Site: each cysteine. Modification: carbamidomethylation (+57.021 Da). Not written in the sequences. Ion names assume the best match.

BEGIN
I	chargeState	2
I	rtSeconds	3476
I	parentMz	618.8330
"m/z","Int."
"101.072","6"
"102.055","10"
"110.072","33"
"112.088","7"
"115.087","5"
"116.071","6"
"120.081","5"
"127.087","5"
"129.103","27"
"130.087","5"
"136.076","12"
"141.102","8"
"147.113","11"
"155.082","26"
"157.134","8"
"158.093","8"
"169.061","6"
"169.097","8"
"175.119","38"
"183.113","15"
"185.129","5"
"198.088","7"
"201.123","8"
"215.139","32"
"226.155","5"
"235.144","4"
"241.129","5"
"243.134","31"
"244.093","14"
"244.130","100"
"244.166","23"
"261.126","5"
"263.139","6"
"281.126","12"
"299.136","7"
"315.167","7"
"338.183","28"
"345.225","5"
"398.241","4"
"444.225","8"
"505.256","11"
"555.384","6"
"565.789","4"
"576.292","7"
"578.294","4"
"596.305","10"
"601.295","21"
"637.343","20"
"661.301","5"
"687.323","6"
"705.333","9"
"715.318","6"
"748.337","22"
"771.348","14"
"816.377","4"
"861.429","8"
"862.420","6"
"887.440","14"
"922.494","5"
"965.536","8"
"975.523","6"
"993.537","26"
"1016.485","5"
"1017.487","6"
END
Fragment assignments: y3 +PGA = 244.13, y4 +A = 315.17, b2 +KP = 226.16, b4 +AT = 398.24, b10 = 922.49, b11 +A = 993.54, b11-H2O = 975.52, a11 = 965.54
What it could be:
1. KPATPPSTAAAPGA	70%
2. another sequence or form	30%

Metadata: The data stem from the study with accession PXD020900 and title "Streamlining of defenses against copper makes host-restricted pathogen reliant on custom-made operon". Sample species: Bordetella bronchiseptica. Recorded for this sample: material: cells; medium: Stainer-Scholte medium. The digestion used trypsin. Note that the instrument was Q Exactive.